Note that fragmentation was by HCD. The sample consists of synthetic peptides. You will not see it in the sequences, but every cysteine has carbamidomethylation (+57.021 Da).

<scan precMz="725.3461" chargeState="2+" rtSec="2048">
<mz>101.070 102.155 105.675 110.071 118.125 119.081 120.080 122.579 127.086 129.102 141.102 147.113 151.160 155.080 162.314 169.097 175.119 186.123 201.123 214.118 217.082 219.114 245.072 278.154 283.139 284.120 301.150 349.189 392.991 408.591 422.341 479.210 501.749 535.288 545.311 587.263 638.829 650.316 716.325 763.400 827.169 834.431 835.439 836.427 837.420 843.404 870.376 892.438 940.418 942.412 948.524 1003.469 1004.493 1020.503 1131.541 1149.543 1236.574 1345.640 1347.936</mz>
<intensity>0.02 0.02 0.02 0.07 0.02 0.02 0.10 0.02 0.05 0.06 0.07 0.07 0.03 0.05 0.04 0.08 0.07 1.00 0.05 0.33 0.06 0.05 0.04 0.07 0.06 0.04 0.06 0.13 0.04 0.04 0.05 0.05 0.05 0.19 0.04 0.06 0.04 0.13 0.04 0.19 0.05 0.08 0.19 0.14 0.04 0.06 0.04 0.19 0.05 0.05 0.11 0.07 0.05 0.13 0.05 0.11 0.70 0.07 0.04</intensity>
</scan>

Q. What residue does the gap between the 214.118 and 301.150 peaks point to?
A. Between the peaks lies a gap of 87.032, matching serine (S), for which the residue mass is 87.032.

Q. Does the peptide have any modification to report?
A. No.

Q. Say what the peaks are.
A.
| m/z | ion |
|---|---|
| 147.113 | y1 |
| 278.154 | y2 |
| 349.189 | y3 |
| 535.288 | y5 |
| 650.316 | y6 |
| 763.400 | y7 |
| 892.438 | y8 |
| 1020.503 | y9 |
| 1149.543 | y10 |
| 1236.574 | y11 |
| 214.118 | b2 |
| 301.150 | b3 |
| 129.102 | y1-H2O |
| 1003.469 | y9-NH3 |
| 501.749 | y9-H2O^2 |
| 1131.541 | y10-H2O |
| 283.139 | b3-H2O |
| 284.120 | b3-NH3 |
| 186.123 | a2 |
| 217.082 | int. SE |
| 101.070 | imm Q |

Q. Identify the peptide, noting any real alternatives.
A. NVSEQELDSVAMK
Estimated confidence: 0.99

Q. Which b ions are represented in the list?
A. b2 and b3.

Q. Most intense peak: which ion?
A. The peak at m/z 186.123 belongs to a2, i.e. the first 2 residues (NV), charge 1+, minus CO.

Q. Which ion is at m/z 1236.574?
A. It is y11 at m/z 1236.574: the last 11 residues (SEQELDSVAMK), charge 1+.